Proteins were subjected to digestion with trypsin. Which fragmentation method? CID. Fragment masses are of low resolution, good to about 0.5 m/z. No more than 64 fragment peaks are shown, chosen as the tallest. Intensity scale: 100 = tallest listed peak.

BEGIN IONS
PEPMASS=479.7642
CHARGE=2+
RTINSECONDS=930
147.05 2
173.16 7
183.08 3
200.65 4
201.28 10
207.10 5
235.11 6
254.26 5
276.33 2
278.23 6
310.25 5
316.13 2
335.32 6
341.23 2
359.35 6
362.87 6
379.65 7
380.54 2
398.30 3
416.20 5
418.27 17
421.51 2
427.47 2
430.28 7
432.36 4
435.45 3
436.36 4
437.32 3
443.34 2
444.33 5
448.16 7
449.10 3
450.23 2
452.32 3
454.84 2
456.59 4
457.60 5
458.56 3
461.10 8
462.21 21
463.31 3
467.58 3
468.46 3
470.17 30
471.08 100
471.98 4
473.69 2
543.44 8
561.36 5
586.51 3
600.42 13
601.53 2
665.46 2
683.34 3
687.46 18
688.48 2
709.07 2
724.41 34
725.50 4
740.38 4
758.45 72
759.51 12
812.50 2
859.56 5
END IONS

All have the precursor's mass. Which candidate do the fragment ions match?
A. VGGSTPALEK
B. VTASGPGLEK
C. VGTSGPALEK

Candidate B, VTASGPGLEK.

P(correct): 0.99
Fragment ions: a2 = 173.16, b2 = 201.28, b3-H2O = 254.26, y2 = 276.33, b4-H2O = 341.23, b4 = 359.35, b5-H2O = 398.30, p-H2O²⁺ = 471.08, y5 = 543.44, y6 = 600.42, y6 M+1 = 601.53, b8-H2O = 665.46, y7 = 687.46, y7 M+1 = 688.48, y8 = 758.45, y8 M+1 = 759.51, b9 = 812.50, y9 = 859.56